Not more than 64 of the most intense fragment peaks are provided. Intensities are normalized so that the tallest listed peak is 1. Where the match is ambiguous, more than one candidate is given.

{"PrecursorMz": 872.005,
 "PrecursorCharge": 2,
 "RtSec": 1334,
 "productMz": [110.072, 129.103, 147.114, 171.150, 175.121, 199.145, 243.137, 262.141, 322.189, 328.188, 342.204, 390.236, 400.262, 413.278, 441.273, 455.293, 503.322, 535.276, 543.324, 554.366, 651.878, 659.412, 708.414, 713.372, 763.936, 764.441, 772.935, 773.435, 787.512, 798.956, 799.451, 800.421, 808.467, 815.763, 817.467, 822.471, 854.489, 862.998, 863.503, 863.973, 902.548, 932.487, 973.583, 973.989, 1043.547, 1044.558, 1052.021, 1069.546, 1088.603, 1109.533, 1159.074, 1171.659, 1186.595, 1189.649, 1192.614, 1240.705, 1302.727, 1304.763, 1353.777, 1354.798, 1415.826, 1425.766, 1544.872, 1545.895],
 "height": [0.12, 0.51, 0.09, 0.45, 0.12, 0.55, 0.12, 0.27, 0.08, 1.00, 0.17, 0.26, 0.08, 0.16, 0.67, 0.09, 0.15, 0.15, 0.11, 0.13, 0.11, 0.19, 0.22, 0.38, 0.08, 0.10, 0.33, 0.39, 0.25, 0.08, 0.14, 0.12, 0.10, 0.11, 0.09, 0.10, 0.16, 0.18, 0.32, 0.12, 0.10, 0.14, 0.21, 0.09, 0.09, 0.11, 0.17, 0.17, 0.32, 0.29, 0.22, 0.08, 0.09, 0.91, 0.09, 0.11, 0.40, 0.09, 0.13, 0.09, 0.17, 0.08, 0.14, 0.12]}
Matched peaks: 147.114 = y1; 262.141 = y2; 390.236 = y3; 503.322 = y4; 659.412 = y6; 787.512 = y7; 902.548 = y8; 973.583 = y9; 1088.603 = y10; 1189.649 = y11; 1302.727 = y12; 651.878 = y12^2; 1415.826 = y13; 708.414 = y13^2; 1544.872 = y14; 772.935 = y14^2; 822.471 = y15^2; 199.145 = b2; 328.188 = b3; 441.273 = b4; 554.366 = b5; 1240.705 = b12; 1353.777 = b13; 798.956 = b15^2; 129.103 = y1-H2O; 1171.659 = y11-H2O; 763.936 = y14-H2O^2; 171.150 = a2; 413.278 = a4; 862.998 = parent-H2O^2; 863.503 = parent-NH3^2; 243.137 = internal EL; 342.204 = internal VEL; 455.293 = internal VELI; 764.441 = y14-H2O^2 isotope; 773.435 = y14^2 isotope; 799.451 = b15^2 isotope
Proposed sequence: VVELITDADKGVIKDK
Confidence in the match: secure
Molecular formula: C77H135N19O26 | Cleavages seen: 14 of 15 | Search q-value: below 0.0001 | From protein: Acetate kinase (ackA, Q726S6) | Taxon: Nitratidesulfovibrio vulgaris | Measured neutral mass: 1741.995 Da | Residues whose order the peaks leave open: G11-V12

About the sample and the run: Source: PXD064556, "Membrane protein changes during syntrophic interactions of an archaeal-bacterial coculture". The study covers Nitratidesulfovibrio vulgaris str. Hildenborough and Methanococcus maripaludis S2. Recorded for this sample: material: whole cells; medium: CCMA medium, anaerobic, 37 °C; time: stationary phase. Digested with trypsin. The instrument was Orbitrap Exploris 480, and the fragmentation method was HCD.